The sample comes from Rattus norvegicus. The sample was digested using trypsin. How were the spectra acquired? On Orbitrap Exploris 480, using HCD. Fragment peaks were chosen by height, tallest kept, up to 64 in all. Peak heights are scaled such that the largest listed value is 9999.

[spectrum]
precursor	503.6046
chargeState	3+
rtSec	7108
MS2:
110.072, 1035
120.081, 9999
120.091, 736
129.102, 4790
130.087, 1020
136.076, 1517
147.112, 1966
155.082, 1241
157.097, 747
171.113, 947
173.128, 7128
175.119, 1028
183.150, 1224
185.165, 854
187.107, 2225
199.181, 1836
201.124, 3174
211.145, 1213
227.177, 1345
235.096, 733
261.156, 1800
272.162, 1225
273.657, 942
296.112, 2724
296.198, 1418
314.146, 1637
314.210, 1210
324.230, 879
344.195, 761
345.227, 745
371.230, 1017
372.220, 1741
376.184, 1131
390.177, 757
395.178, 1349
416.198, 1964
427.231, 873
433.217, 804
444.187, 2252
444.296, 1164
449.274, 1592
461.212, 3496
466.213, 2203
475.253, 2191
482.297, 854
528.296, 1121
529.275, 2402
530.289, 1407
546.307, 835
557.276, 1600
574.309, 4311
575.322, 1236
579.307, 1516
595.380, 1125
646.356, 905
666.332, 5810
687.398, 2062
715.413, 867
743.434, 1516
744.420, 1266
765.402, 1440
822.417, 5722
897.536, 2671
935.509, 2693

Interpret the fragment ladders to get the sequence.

Converting the precursor at m/z 503.6046 (3+) to neutral mass gives 1507.792 Da.

In the y series, reading runs from the C-terminus and begins at water plus a proton (19.018):
y1 147.112: +128.094 = K
y2 296.112: +149.000 = C(+45.99)
y3 395.178: +99.066 = V
y4 466.213: +71.035 = A
y5 579.307: +113.094 = L/I
y6 666.332: +87.025 = S
y7 765.402: +99.070 = V
y8 822.417: +57.015 = G
y9 935.509: +113.092 = L/I
From the final y ion to the whole peptide (MH+): 573.29 = an unresolved gap

Start at 1.007 (a proton) and follow the b series from the N-terminus:
b? 390.177: +389.170 = an unresolved gap
b? 461.212: +71.035 = A
b? 574.309: +113.097 = L/I

Reading, N- to C-terminus: [389.170 Da]ALLGVSLAVC[+45.9877]K (unresolved stretches are given as masses). I and L are not distinguished.

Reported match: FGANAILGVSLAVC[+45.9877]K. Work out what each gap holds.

FGAN weighs 389.170, for the gap of 389.170.
Its calculated mass is 1507.789 Da, and the precursor gives 1507.792.

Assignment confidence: 99%
Peak assignments: imm F (120.081); y_1-18 (129.102); y_1-17 (130.087); y_1 (147.112); internal GV (157.097); internal LG (171.113); internal VS (187.107); internal IL-28 (199.181); internal IL (227.177); internal SLA (272.162); y_2 (296.112); internal GANA (314.146); internal VSLA (371.230); b_4 (390.177); y_3 (395.178); a_5 (433.217); b_5-17 (444.187); b_5 (461.212); y_4 (466.213); a_6 (546.307); b_6-17 (557.276); b_6 (574.309); y_5 (579.307); y_6 (666.332); y_7 (765.402); y_8 (822.417); y_9 (935.509)
Probably mixed in: SILLSVPLLVVDNK (3+, m/z 503.98): b_2 (201.124); y_2 (261.156); b_3 (314.210); y_3 (376.184); y_4 (475.253); y_8 (897.536)